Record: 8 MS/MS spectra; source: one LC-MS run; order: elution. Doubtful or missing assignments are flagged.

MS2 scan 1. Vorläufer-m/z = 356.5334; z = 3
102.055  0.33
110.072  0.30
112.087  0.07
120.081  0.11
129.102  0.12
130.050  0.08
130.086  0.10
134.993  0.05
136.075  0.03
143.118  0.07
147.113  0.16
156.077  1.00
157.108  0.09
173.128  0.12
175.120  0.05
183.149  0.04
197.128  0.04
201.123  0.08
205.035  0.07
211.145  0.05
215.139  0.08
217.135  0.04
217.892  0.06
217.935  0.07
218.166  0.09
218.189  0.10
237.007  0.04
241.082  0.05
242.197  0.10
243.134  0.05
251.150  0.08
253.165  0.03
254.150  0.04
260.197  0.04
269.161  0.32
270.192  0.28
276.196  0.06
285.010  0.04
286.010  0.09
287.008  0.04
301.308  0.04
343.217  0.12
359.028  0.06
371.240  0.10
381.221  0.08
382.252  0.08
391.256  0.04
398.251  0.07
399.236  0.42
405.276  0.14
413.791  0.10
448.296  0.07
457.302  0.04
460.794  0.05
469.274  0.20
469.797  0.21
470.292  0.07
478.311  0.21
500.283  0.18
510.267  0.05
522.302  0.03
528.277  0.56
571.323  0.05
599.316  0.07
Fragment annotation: imm(E) (102.055); imm(H) (110.072); imm(R-NH3) (112.087); y_1+ (156.077); SL-CO internal (173.128); SL internal (201.123); LE-CO internal (215.139); a_2+ (242.197); LE internal (243.134); y_2-H2O+ (251.150); b_2-NH3+ (253.165); y_2+ (269.161); b_2+ (270.192); a_3+ (371.240); b_3-H2O+ (381.221); b_3+ (399.236); y_4+ (469.274); a_4+ (500.283); b_4-H2O+ (510.267); y_5-H2O+ (522.302); b_4+ (528.277); a_5+ (571.323); b_5+ (599.316)
Candidate peptides:
1. RLEEASLLH | confident, 99%
Intensity explained: 60%; Cleavages seen: 6 of 8; From protein: Spectrin beta chain, non-erythrocytic 1 (Sptbn1, Q62261); Peptide ends: one end was not made by the enzyme

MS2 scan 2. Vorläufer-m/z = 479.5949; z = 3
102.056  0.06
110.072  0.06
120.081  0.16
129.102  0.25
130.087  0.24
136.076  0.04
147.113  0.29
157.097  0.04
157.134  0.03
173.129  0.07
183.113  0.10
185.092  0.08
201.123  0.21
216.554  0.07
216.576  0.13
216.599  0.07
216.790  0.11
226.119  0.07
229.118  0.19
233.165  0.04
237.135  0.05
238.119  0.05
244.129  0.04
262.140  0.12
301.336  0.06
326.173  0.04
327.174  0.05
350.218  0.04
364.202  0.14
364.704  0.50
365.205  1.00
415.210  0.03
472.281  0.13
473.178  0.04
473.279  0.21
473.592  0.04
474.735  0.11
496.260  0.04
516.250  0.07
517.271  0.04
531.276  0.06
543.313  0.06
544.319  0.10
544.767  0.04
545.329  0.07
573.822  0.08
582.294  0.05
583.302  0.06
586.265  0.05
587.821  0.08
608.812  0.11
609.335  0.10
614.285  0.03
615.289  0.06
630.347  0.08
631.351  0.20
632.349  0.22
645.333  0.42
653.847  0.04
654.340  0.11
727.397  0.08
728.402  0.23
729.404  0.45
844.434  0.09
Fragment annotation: imm(E) (102.056); imm(F) (120.081); y_1-H2O+ (129.102); y_1-NH3+ (130.087); y_1+ (147.113); y_2-H2O+ (244.129); y_2+ (262.140); b_5+ (415.210); b_9++ (474.735); b_6+ (516.250); b_10++ (531.276); b_11++ (587.821); b_12++ (645.333)
Candidate peptides:
1. GRGSGTFERLLDK via the M+1 peak | confident, 99%
Intensity explained: 24%; Cleavages seen: 6 of 12; From protein: Hepatocyte growth factor-regulated tyrosine kinase substrate (Hgs, Q99LI8)

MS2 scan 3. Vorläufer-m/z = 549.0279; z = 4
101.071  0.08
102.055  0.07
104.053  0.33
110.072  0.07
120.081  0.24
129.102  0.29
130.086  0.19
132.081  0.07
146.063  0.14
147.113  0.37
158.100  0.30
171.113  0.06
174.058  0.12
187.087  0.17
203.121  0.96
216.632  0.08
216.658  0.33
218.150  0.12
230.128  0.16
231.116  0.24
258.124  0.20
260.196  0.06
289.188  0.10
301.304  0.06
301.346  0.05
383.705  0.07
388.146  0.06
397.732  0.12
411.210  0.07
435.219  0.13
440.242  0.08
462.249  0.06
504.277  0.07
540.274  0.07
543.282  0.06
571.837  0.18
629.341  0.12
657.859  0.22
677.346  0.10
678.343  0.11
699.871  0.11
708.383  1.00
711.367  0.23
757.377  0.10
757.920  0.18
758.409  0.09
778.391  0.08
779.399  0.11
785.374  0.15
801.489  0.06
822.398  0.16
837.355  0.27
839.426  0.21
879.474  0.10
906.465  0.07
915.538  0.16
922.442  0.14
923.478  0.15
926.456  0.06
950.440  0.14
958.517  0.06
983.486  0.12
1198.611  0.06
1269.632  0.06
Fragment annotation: a_1+ (101.071); imm(H) (110.072); y_1-H2O+ (129.102); y_1-NH3+ (130.086); y_1+ (147.113); y_9++ (440.242); a_8+ (757.377); b_8+ (785.374); y_9+ (879.474); b_20++ (926.456)
Candidate peptides:
1. QGGRCSPVPGLSSSPSGSPLHGK via the M+1 peak | possible, 40%

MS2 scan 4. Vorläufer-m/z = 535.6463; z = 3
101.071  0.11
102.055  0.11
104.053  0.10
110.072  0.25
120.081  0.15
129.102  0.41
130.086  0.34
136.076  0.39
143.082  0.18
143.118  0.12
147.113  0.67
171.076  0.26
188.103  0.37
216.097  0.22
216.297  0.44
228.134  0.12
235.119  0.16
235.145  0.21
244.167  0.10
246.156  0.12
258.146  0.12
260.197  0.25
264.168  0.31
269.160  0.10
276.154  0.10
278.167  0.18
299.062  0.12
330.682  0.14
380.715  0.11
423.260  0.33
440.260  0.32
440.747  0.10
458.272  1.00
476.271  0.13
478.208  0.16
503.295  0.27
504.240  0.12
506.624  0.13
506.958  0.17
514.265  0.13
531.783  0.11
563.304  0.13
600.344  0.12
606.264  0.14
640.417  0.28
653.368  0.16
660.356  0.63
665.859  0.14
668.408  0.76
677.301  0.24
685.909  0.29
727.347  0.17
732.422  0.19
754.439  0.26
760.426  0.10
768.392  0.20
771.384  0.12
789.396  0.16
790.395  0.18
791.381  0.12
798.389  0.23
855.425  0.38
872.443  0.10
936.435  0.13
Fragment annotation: imm(Q) (101.071); imm(H) (110.072); y_1-H2O+ (129.102); y_1-NH3+ (130.086); y_1+ (147.113); b_2+ (235.119); y_2+ (260.197); b_7++ (380.715); y_8++ (423.260); y_14+++ (503.295); y_13++ (685.909); y_7+ (732.422); y_14++ (754.439); b_7+ (760.426)
Candidate peptides:
1. PHGRVVNISSLQGLK | likely, 80%

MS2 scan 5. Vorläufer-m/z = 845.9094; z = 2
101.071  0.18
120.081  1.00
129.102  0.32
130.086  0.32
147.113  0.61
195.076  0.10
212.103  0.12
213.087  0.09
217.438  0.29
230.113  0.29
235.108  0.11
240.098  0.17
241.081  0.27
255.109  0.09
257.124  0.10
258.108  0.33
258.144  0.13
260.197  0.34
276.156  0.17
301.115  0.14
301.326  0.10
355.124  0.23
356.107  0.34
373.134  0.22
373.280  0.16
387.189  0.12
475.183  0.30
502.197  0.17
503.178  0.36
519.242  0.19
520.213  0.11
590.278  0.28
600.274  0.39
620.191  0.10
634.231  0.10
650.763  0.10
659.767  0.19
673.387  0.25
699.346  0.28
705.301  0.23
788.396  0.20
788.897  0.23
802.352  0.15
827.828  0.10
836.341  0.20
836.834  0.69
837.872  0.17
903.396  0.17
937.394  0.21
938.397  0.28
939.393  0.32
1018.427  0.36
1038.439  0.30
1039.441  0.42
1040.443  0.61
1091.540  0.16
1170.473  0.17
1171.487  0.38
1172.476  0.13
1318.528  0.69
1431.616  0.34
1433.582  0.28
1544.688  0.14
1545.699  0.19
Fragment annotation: imm(Q) (101.071); y_1-H2O+ (129.102); y_1-NH3+ (130.086); y_1+ (147.113); b_2-NH3+ (255.109); y_2+ (260.197); N[+0.9840]GQ internal (301.115); y_3+ (373.280); b_5+ (600.274); b_12-H2O++ (650.763); b_12++ (659.767); y_6+ (673.387); b_6+ (699.346); y_14++ (788.396); y_14++ iso1 (788.897); b_7+ (802.352); b_8+ (903.396); b_9+ (1018.427); y_10+ (1091.540); b_12+ (1318.528); b_13+ (1431.616); b_14+ (1544.688); b_14+ iso1 (1545.699)
Candidate peptides:
1. DRVNDVCTN[+0.9840]GQDLIK | confident, 99%
Intensity explained: 37%; Cleavages seen: 9 of 14; From protein: Spectrin alpha chain, non-erythrocytic 1 (Sptan1, P16546)

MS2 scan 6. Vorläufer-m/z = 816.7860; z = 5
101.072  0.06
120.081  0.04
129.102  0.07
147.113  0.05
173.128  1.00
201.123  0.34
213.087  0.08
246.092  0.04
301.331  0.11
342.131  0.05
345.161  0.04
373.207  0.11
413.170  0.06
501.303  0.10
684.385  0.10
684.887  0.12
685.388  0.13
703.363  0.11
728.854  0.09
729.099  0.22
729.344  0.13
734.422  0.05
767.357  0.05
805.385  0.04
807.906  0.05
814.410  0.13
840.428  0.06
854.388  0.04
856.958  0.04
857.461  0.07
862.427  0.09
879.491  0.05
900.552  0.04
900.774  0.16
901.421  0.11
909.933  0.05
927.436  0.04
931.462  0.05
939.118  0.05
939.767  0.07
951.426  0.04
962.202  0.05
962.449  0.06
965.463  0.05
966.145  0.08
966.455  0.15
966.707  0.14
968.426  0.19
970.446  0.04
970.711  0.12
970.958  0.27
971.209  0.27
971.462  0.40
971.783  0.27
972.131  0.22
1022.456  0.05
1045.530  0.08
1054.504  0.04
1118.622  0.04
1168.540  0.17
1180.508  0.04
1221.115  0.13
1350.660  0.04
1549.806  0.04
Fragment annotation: imm(F) (120.081); y_1-H2O+ (129.102); y_1+ (147.113); a_2+ (173.128); b_2+ (201.123); PD internal (213.087); y_3+ (373.207); y_4+ (501.303); y_6+ (703.363); y_22+++ (814.410); y_24+++ (862.427); y_25+++ (900.774); y_8+ (931.462); y_26+++ (939.118); y_27+++ (971.462); y_9+ (1045.530); b_10+ (1054.504); b_11+ (1168.540); y_22++ (1221.115); y_25++ (1350.660)
Candidate peptides:
1. TVSSASRMFSNPDN[+0.9840]GSPAMTHRNLTSSSLNDISDKPEK | unlikely, 35%

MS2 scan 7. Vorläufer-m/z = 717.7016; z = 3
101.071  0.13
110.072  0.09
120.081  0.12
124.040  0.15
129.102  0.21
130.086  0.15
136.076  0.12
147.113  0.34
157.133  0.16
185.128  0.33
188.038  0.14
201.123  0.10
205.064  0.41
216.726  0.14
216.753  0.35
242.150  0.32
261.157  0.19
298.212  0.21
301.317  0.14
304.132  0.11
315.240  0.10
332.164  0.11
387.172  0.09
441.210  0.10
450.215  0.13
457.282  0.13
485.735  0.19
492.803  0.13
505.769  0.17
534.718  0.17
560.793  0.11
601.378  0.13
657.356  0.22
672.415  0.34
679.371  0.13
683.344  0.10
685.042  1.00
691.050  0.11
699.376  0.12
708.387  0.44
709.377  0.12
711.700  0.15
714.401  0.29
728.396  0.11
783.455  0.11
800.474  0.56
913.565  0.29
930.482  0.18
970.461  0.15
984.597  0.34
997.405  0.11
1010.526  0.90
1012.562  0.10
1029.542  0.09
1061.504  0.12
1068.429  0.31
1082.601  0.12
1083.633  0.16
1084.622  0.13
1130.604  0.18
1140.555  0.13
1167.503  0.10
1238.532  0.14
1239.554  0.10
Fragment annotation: imm(Q) (101.071); y_1-H2O+ (129.102); y_1-NH3+ (130.086); y_1+ (147.113); AI-CO internal (157.133); AI internal (185.128); y_2-NH3+ (201.123); IQ internal (242.150); b_8-H3PO4++ (450.215); y_8++ (457.282); b_9-H3PO4++ (485.735); y_9++ (492.803); b_9++ (534.718); y_5+ (601.378); y_6+ (672.415); b_6-H3PO4+ (683.344); parent-H3PO4+++ (685.042); parent-H2O+++ (711.700); y_7-NH3+ (783.455); y_7+ (800.474); y_8+ (913.565); b_9-H3PO4+ (970.461); y_9+ (984.597); b_8+ (997.405); b_9+ (1068.429); b_11-H3PO4+ (1140.555); b_10+ (1167.503); b_11+ (1238.532)
Candidate peptides:
1. LRTDS[+79.9663]QSEAVAIQAIRNAK | possible, 55%
2. LRT[+79.9663]DSQSEAVAIQAIRNAK | unlikely, 30%
3. LRTDSQS[+79.9663]EAVAIQAIRNAK | unlikely, 10%
From protein: Arf-GAP with GTPase, ANK repeat and PH domain-containing protein 2 (Agap2, Q3UHD9)

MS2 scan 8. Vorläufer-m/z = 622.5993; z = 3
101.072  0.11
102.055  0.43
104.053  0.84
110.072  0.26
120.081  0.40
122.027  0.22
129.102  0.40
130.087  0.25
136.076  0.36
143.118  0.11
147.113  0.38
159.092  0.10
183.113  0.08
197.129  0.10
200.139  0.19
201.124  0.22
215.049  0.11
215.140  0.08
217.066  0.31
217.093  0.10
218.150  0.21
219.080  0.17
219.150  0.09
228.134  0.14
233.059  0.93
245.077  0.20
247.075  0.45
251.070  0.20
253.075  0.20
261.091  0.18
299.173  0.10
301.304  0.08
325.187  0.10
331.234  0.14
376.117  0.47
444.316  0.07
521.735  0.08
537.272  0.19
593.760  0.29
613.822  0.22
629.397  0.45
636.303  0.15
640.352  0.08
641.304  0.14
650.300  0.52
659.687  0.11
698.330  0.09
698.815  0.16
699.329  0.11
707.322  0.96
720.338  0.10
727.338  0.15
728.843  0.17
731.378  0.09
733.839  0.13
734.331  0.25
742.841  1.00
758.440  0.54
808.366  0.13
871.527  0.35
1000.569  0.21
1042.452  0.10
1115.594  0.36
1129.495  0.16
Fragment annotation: imm(E) (102.055); imm(M) (104.053); y_1+ (122.027); imm(W) (159.092); LN-CO internal (200.139); LN internal (228.134); y_2-H2O+ (233.059); y_2+ (251.070); ME internal (261.091); LNA internal (299.173); b_8++ (521.735); b_10++ (593.760); b_11-H2O++ (641.304); b_11++ (650.300); b_12-NH3++ (698.815); b_12++ (707.322); b_6+ (727.338); b_13-H2O++ (733.839); b_13-NH3++ (734.331); b_13++ (742.841); b_14++ (808.366); b_8+ (1042.452); b_9+ (1129.495)
Candidate peptides:
1. KPDRDDWESGLNAMEC | confident, 99%
Intensity explained: 46%; Cleavages seen: 9 of 15; From protein: Ferritin heavy chain (Fth1, P09528); Peptide ends: one end was not made by the enzyme

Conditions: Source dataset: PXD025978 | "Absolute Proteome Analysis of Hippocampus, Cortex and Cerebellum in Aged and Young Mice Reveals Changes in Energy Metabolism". Sample source (organism): Mus musculus. Experimental condition: strain: C57BL/10J; extract: SDS lysate, MED FASP LysC and trypsin digest. The protease here was trypsin. Fragmentation by HCD; spectra measured on Q Exactive HF.